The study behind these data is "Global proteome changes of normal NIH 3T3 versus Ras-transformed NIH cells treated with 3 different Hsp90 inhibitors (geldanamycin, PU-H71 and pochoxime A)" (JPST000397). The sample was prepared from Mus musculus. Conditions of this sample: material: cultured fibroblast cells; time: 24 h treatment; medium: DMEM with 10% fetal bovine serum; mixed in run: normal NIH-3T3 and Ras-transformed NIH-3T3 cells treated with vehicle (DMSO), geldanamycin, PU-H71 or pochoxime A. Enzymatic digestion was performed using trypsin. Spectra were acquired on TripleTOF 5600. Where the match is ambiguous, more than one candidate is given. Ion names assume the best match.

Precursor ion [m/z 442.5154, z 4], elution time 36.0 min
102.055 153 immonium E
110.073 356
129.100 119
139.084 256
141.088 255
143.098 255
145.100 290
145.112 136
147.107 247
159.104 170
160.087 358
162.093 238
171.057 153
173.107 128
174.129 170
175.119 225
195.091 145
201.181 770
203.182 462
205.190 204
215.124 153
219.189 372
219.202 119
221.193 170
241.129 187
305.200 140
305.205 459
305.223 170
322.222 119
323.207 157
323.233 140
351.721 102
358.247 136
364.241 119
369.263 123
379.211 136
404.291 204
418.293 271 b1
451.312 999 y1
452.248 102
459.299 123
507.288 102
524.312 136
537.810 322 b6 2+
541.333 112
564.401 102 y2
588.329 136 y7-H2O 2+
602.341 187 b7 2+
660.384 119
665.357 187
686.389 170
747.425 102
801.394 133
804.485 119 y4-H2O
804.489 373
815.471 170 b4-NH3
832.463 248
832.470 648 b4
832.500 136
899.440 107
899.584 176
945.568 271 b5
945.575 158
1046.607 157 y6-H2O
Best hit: [+304.2054]-LREEIEELK[+304.2054] [0.99]
Formula: C64[13C]14H135N19[15N]2O24
Calculated monoisotopic mass: 1766.0399 Da
Error: -4.2 ppm
Bonds covered: 6 of 8
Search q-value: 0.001
Protein: General vesicular transport factor p115 (Uso1, Q9Z1Z0)
Protein positions: 735-743
Measured neutral mass: 1766.032 Da
Order not fixed by the main ion series: R2-E4